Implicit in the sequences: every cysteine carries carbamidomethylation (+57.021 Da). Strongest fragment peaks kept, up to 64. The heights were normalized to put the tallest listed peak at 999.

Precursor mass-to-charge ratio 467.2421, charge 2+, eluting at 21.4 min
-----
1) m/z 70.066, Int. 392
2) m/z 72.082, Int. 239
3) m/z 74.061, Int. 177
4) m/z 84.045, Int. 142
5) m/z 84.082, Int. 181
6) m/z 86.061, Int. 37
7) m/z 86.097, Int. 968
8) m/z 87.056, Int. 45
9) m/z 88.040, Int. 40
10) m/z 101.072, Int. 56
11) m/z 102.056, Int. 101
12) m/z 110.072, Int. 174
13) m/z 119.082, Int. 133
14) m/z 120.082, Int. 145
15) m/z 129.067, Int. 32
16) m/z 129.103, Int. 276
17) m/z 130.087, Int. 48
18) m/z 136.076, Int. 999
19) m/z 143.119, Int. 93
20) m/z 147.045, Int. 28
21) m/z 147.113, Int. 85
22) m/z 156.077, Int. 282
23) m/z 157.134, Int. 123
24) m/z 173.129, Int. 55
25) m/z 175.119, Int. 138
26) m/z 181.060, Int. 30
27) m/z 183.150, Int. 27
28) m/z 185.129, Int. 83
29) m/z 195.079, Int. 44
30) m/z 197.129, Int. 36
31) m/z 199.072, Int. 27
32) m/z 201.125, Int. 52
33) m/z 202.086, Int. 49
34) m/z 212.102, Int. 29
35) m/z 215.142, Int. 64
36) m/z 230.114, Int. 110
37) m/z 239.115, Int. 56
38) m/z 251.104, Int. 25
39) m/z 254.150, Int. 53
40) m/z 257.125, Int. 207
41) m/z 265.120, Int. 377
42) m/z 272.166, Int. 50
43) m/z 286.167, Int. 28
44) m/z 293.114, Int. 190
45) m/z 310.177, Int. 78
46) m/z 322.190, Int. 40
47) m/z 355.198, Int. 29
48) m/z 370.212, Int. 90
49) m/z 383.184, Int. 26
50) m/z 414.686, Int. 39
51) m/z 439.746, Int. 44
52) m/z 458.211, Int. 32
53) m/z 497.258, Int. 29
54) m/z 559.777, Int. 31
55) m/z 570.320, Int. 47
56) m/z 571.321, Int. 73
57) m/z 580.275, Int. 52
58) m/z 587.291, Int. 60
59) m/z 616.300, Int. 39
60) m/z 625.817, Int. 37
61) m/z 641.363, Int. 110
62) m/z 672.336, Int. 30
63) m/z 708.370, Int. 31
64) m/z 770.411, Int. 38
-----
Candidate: YEASILTH [99%]
Error: +10.0 ppm
Explained intensity: 54%
Cleavages seen: 6 of 7
Fragment matches:
| m/z | ion |
|---|---|
| 74.061 | T immonium |
| 84.045 | E-H2O immonium |
| 86.097 | L/I immonium |
| 102.056 | E immonium |
| 110.072 | H immonium |
| 136.076 | Y immonium |
| 156.077 | y1 |
| 173.129 | internal SI-CO |
| 201.125 | internal SI |
| 239.115 | y2-H2O |
| 257.125 | y2 |
| 265.120 | a2 |
| 293.114 | b2 |
| 370.212 | y3 |
| 570.320 | y5 |
| 641.363 | y6 |
| 770.411 | y7 |

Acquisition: The material is from Homo sapiens. Conditions of this sample: material: kidney biopsy, formalin-fixed paraffin-embedded; clinical group: focal segmental glomerulosclerosis (children). Proteins were subjected to digestion with trypsin. Mass spectrometer: Q Exactive HF. Fragmentation method: HCD.